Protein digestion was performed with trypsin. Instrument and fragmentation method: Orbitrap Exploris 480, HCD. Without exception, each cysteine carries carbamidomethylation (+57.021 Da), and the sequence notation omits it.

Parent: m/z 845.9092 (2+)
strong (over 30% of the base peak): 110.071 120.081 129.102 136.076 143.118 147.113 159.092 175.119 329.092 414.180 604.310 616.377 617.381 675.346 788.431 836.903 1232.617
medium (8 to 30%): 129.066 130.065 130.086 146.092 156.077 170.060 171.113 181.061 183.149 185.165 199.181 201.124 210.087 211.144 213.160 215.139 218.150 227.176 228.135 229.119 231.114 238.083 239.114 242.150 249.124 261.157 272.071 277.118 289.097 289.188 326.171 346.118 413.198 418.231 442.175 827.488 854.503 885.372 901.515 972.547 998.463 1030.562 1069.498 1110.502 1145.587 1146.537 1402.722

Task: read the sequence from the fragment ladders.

The uncharged mass of the precursor at m/z 845.9092 (2+) is 1689.804 Da.

y ladder as read from the C-terminus, with water plus a proton (19.018) as the base:
y1 147.113: +128.095 = K
y2 218.150: +71.037 = A
y3 289.188: +71.038 = A
y4 418.231: +129.043 = E
y5 604.310: +186.079 = W
y6 675.346: +71.036 = A
y7 788.431: +113.085 = L/I
y8 901.515: +113.084 = L/I
y9 1030.562: +129.047 = E
y10 1145.587: +115.025 = D
y11 1232.617: +87.030 = S
y13 1402.722: +170.105 = perhaps A + V, or G + L/I (order unknown)
Spacing between the final y ion and MH+: 288.09 = perhaps C(+57.02) + Q (order unknown)

b series, N-terminal end first, starting from the mass of a proton (1.007):
b2 289.097: +288.090 = perhaps C(+57.02) + Q (order unknown)
b3 346.118: +57.021 = G

Given the precursor mass, the b ion at 346.118 and the y ion at 1232.617 break bonds that are 113.08 apart: L/I

Together the steps give <gap 288.090>GLSDELLAWEAAK, with each open stretch written as its mass. L is written for L/I.

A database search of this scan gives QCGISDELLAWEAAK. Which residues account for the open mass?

Gap 288.090 -> QC(cam) (288.089)
Peptide mass: 1689.803 Da (calculated).

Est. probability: 99%
Assigned peaks: y1-H2O (129.10), y1-NH3 (130.09), int(GI-CO) (143.12), y1 (147.11), W immonium (159.09), int(GI) (171.11), int(LL-CO) (199.18), y2-NH3 (201.12), y2 (218.15), int(LL) (227.18), b2-NH3 (272.07), b2 (289.10), y3 (289.19), b3-NH3 (329.09), b3 (346.12), y4 (418.23), b4-NH3 (442.18), y5 (604.31), y6 (675.35), y7 (788.43), p-H2O++ (836.90), b8-H2O (885.37), y8 (901.52), b9-H2O (998.46), y9 (1030.56), b10-H2O (1069.50), y10 (1145.59), y11 (1232.62), y13 (1402.72)